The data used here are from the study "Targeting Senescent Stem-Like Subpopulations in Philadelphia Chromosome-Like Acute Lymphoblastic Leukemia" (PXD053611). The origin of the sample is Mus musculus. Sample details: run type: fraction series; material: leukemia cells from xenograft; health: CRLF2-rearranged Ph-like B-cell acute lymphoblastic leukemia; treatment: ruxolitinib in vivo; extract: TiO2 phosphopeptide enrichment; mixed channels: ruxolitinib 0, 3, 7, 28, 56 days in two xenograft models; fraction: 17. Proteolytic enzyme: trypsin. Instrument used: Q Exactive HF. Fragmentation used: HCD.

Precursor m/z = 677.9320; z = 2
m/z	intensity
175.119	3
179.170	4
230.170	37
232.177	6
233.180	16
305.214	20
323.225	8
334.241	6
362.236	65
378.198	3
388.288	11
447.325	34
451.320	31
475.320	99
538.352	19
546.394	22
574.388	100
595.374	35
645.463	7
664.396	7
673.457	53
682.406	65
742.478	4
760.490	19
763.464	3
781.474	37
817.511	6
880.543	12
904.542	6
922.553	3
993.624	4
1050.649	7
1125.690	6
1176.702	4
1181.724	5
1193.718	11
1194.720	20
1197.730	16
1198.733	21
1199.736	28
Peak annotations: y1 451.320; y2 538.352; y3 595.374; y4 682.406; y5 781.474; y6 880.543; y7 993.624; b1 362.236; b2 475.320; b3 574.388; b4 673.457; b5 760.490; b6 817.511; b7 904.542; y4-H2O 664.396; y5-H2O 763.464; b5-H2O 742.478; a1 334.241; a2 447.325; a3 546.394; a4 645.463; intact tag 305.214
Sequence: [+304.2071]-GLVVSGSK[+304.2071]
Certainty: very strong, 99%
Precursor mass error: +1.3 ppm
Explained intensity: 76%
Cleavages seen: 7 of 7
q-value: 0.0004
Protein match: pre-mRNA 3' end processing protein WDR33 (Wdr33, Q8K4P0)
Residues: 257-264
Organism: Mus musculus
Observed mass: 1353.849 Da